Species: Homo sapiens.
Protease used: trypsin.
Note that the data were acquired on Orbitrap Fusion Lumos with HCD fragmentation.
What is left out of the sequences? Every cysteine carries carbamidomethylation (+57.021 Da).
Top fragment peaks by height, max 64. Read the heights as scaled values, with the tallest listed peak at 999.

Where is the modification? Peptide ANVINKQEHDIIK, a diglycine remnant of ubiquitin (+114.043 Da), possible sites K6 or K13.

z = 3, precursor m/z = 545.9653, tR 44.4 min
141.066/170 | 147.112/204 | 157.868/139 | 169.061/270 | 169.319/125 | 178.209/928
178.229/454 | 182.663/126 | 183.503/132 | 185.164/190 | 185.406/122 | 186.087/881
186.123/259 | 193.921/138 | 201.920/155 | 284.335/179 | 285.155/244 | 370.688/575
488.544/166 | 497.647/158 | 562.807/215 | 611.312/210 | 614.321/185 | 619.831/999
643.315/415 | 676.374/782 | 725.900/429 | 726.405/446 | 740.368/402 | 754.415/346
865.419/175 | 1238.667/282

A fit to y1 at 147.112 and b6 at 754.415 is obtained with K6 and not with K13. The modification sits at K6, so the peptide is ANVINK[+114.0429]QEHDIIK.

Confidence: 95%
Competing matches: ANVINKQEHDIIK[+114.0429] (prob. 5%)
Marked peaks, assuming the first: {"147.112": "y1", "169.061": "b2-NH3", "186.087": "b2", "285.155": "b3", "562.807": "y8^2+", "611.312": "y9-NH3^2+", "619.831": "y9^2+", "676.374": "y10^2+", "725.900": "y11^2+", "726.405": "y11^2+ M+1", "754.415": "b6", "1238.667": "y9"}